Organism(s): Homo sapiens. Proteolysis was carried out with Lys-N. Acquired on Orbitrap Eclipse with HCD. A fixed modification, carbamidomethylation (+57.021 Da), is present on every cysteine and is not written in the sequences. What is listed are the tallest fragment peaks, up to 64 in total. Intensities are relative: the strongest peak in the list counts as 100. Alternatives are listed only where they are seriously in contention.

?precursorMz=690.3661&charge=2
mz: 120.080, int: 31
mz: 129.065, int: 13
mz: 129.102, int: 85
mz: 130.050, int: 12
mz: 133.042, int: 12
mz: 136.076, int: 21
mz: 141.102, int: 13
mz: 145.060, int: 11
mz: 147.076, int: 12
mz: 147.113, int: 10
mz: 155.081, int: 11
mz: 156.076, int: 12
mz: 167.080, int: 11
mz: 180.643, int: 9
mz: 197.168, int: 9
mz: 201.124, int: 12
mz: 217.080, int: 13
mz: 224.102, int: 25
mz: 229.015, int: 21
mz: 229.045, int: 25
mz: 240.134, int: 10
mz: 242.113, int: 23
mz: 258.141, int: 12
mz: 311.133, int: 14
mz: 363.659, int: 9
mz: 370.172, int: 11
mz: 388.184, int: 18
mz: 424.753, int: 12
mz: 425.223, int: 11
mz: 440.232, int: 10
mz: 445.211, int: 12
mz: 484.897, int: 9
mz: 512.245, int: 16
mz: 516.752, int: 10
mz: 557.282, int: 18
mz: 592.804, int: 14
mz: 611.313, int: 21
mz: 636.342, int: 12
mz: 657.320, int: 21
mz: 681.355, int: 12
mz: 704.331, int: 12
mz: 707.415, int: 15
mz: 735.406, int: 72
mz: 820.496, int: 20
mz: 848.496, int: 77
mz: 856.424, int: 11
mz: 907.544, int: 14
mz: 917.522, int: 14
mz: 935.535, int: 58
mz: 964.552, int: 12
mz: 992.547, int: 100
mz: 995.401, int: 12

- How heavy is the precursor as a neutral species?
  Using (m/z − 1.00728) × 2, the mass is 1378.718 Da.

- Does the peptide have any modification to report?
  Yes, this peptide has acetylation on the N-terminus.

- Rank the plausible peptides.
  {"(ac)-SGPRPVVLSGPSGAG": "confident"}

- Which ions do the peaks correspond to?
  147.076 y2
388.184 y5
445.211 y6
130.050 b1
440.232 b4
636.342 b6
735.406 b7
848.496 b8
424.753 b8++
935.535 b9
992.547 b10
129.065 y2-H2O
370.172 y5-H2O
917.522 b9-H2O
707.415 a7
964.552 a10
681.355 prec-H2O++
145.060 SG internal
155.081 GP internal
201.124 LS internal
224.102 SGP-H2O internal
242.113 SGP internal

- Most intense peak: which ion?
  m/z 992.547 is labelled b10, which refers to the first 10 residues (SGPRPVVLSG), charge 1+.

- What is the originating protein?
  Guanylate kinase (GUK1, Q16774), residues 2 to 16.

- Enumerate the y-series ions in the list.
  y2, y5 and y6.

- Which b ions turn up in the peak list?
  b1, b4, b6, b7, b8, b9 and b10.